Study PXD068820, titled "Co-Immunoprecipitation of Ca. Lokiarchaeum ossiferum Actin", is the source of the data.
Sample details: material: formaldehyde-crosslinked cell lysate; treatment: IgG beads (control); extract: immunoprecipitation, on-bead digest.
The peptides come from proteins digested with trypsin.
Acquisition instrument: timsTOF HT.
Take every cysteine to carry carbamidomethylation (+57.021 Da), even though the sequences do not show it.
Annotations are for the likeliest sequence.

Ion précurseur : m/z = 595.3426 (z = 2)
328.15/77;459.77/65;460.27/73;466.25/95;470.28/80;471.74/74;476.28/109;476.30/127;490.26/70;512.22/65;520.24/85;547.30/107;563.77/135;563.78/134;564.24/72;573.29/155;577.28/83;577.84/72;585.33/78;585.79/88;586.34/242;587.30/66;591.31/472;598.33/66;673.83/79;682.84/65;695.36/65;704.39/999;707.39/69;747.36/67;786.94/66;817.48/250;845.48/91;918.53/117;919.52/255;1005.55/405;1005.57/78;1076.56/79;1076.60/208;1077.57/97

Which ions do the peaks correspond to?
y4 476.28
y5 591.31
y6 704.39
y7 817.48
y8 918.53
y8++ 459.77
y9 1005.55
y10 1076.60
p-H2O++ 586.34
y8++ isotope 460.27

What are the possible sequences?
#1 IASTILDSTLR	firm, 99%

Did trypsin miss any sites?
No missed cleavages.

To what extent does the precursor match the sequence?
A theoretical m/z of 595.3430 puts the error at -0.6 ppm.

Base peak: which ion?
The ion y6 gives the peak at m/z 704.39; it corresponds to the last 6 residues (LDSTLR), charge 1+.